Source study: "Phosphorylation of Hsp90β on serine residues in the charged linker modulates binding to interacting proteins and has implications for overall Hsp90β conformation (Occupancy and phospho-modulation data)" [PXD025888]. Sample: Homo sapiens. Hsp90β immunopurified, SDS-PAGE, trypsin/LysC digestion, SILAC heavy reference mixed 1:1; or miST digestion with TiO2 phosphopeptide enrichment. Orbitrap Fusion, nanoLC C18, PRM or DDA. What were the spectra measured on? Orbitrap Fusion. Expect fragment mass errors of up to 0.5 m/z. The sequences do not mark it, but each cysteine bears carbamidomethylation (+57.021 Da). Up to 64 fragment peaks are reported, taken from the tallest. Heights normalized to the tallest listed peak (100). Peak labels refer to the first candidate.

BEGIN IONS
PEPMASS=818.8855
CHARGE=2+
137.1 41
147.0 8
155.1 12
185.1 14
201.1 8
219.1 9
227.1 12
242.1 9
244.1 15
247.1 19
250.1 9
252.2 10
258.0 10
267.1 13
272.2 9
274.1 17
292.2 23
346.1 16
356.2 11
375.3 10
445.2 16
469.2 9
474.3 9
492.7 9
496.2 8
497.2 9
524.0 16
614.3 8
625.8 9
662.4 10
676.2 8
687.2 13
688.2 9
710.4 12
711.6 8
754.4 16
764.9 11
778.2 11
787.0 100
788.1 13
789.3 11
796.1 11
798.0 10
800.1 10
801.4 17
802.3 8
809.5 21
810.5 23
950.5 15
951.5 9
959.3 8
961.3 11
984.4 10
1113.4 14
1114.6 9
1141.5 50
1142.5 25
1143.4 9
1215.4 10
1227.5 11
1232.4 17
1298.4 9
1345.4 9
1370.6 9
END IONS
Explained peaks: 155.1 (y1), 292.2 (y2), 676.2 (y6), 950.5 (y8), 1113.4 (y9), 625.8 (y10 2+), 258.0 (b3), 524.0 (b5), 687.2 (b6), 801.4 (b7), 961.3 (b8), 1232.4 (b11), 1345.4 (b12), 137.1 (y1-H2O), 274.1 (y2-H2O), 1215.4 (b11-NH3), 496.2 (a5), 802.3 (b7 iso1), 951.5 (y8 iso1), 1114.6 (y9 iso1)
Possible identities:
- AGEEHYNCISALHK[Label:13C(6)15N(2)] | 0.99
Modifications: a heavy SILAC label on K14; Calculated mass: 1635.7555 Da; Precursor error: +0.6 ppm; Intensity explained: 30%; Backbone bonds with an ion: 9 of 13; From protein: ATPase WRNIP1 (WRNIP1, Q96S55); Protein positions: 495-508; Species: Homo sapiens; Precursor neutral mass: 1635.756 Da; Order not shown by the fragments: A1-E3, I9-A11